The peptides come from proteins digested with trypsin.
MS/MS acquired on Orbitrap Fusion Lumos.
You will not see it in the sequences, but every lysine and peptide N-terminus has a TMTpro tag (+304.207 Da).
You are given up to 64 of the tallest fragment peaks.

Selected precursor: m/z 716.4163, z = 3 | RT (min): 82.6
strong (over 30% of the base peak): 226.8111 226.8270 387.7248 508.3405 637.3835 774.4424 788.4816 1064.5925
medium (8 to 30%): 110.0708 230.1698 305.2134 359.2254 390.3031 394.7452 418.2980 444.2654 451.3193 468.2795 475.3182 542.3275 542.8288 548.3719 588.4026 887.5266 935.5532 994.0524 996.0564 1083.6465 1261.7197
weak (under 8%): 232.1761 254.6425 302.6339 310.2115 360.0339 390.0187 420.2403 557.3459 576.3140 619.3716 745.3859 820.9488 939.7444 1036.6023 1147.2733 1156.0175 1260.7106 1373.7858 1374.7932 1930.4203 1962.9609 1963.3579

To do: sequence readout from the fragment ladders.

Precursor (3+) at m/z 716.4163: neutral mass 2146.227 Da.

Beginning at water plus a proton (19.018), read the y ions from the C-terminus:
y1 451.3193: +432.3015 = K(+304.21)
y2 508.3405: +57.0212 = G
y3 637.3835: +129.0430 = E
y4 774.4424: +137.0589 = H
y5 887.5266: +113.0842 = L/I
y7 1083.6465: +196.1199 = a gap consistent with P + V
The gap from the last y ion to the whole peptide (MH+) is 1063.59, which corresponds to a stretch of undetermined residues

b series, read from the N-terminus, starting from a proton (1.007):
b1 418.2980: +417.2907 = L/I with the terminal +304.21
b2 475.3182: +57.0202 = G
b3 588.4026: +113.0844 = L/I
b5 788.4816: +200.0790 = a gap consistent with A + E, or C + P
b6 935.5532: +147.0716 = F
b7 1064.5925: +129.0393 = E
b9 1260.7106: +196.1181 = a gap consistent with P + V
b10 1373.7858: +113.0752 = L/I

Combined: LGL[gap 200.0790]FE[gap 196.1181]LHEGK. These steps give only the mass of each gap. Read L as L or I.

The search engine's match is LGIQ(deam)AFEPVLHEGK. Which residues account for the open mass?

- Q(deam)A: calculated 200.080, observed 200.0790
- PV: calculated 196.121, observed 196.1181
Its calculated mass is 2146.228 Da, and the precursor gives 2146.227.

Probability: 0.98
Peak assignments:
imm H: 110.0708
tag ion: 305.2134
PVL internal: 310.2115
y4 2+: 387.7248
a1: 390.3031
b1: 418.2980
y5 2+: 444.2654
y1: 451.3193
b2: 475.3182
y2: 508.3405
y7 2+: 542.3275
y7 2+ M+1: 542.8288
PVLHE internal: 576.3140
b3: 588.4026
y3-H2O: 619.3716
y3: 637.3835
y4: 774.4424
b5: 788.4816
y5: 887.5266
b6: 935.5532
a7: 1036.6023
b7: 1064.5925
y7: 1083.6465
b9: 1260.7106
b10: 1373.7858
b10 M+1: 1374.7932